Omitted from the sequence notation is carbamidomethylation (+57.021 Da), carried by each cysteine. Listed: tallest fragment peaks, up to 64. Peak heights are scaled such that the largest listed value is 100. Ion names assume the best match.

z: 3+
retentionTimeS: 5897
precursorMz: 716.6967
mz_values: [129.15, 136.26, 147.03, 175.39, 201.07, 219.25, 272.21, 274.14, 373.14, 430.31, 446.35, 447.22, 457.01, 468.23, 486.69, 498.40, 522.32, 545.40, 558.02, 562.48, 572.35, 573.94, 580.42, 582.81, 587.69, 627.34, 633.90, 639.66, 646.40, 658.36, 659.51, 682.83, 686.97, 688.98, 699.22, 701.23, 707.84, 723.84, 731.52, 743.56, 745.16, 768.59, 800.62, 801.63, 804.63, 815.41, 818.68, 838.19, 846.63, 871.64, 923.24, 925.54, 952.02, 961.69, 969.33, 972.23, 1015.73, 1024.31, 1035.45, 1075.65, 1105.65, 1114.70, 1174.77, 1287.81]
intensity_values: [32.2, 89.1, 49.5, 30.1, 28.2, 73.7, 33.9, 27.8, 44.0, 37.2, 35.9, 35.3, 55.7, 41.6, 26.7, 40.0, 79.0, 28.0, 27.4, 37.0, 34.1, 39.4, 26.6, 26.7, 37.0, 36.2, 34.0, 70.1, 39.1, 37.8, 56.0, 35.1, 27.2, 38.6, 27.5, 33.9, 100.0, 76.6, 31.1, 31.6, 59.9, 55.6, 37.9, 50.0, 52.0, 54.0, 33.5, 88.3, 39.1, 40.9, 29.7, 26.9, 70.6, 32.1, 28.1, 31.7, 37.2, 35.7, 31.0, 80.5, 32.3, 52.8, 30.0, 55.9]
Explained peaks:
m/z 136.26: imm. Y
m/z 272.21: a3
m/z 430.31: y4
m/z 486.69: b10^2
m/z 522.32: b11^2
m/z 558.02: b12^2
m/z 639.66: b13^2
m/z 658.36: y6
m/z 800.62: y8
m/z 804.63: y16^2
m/z 871.64: y9
m/z 1105.65: y11
m/z 1114.70: b12
Putative IDs: {"SPDGALAFVNAAYAAAVEAPSR": "highly likely"}
PTMs: none | Elemental formula: C95H146N26O31 | Monoisotopic mass: 2147.0647 Da | Precursor mass error: +1.6 ppm | Bond coverage: 8 of 21 | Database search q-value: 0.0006 | Protein: histidine kinase (KEC54_25500, A0AAX3WGB6) | Position in protein: 244-265 | Stretches of unproven order: S1-L6, A7-N10, V17-E18, A19-R22

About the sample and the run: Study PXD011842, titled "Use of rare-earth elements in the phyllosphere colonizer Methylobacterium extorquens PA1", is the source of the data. Organism(s): Methylorubrum extorquens PA1. The study examines how rare-earth elements such as La3+ regulate methanol dehydrogenases and other proteins in the phyllosphere bacterium Methylobacterium extorquens PA1. Proteomes of bacteria recovered from Arabidopsis thaliana leaves (in planta) were compared with those of bacteria grown on plates, and La3+-regulated proteins were identified in defined media. Cells lysed in 8 M urea by sonication, reduced with TCEP, alkylated with iodoacetamide, trypsin-digested, C18-desalted; nanoLC on a 50 cm EASY-Spray C18 column, Orbitrap Fusion DDA top-speed with HCD and ion-trap MS2. Sample conditions: strain: PA1; material: bacterial cells. Enzyme: trypsin. These are HCD spectra acquired on Orbitrap Fusion. Fragment m/z values are accurate only to about 0.5.